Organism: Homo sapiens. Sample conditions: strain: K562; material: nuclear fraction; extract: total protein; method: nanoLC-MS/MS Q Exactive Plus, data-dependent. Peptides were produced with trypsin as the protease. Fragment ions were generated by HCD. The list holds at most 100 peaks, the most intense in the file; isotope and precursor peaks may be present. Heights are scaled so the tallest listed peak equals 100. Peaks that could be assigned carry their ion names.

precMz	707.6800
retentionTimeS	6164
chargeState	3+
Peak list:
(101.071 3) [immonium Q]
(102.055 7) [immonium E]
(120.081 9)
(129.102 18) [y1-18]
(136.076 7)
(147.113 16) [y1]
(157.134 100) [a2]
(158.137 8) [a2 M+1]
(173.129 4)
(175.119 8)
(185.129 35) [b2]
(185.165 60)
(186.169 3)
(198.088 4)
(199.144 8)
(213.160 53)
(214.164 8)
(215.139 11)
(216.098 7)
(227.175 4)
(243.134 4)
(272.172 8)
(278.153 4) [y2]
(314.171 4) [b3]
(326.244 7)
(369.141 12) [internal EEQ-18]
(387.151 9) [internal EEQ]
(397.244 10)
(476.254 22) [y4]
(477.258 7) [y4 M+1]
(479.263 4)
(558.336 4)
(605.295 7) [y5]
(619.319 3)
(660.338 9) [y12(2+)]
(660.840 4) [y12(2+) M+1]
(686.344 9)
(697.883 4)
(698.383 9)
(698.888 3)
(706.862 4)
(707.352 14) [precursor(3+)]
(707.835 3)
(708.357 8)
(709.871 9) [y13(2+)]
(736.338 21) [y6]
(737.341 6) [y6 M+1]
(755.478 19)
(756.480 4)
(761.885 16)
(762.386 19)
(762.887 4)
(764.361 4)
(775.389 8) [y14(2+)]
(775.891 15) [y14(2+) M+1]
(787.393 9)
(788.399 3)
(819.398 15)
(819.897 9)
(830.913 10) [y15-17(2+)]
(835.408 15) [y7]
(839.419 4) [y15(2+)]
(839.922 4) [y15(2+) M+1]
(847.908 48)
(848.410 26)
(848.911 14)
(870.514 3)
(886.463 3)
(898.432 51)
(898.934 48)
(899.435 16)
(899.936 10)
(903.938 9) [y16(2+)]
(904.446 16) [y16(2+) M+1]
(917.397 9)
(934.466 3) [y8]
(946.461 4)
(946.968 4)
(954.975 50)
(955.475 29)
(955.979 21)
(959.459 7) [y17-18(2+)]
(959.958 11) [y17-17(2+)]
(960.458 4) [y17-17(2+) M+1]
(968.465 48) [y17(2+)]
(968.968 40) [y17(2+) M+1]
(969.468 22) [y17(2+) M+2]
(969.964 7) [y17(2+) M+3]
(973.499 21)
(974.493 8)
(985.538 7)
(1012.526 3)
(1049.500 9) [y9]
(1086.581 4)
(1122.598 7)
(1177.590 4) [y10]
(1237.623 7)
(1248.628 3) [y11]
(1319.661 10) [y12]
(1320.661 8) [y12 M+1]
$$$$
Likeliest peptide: AIEEQMVAAKDVVMEPTMK picked at isotope +1 - favoured; else AIEEQ[+0.9840]MVAAKDVVMEPTMK - outside chance
From protein: RNA cytidine acetyltransferase (NAT10, Q9H0A0)
Protein positions: 913-931
Observed mass: 2120.018 Da (M+1 peak)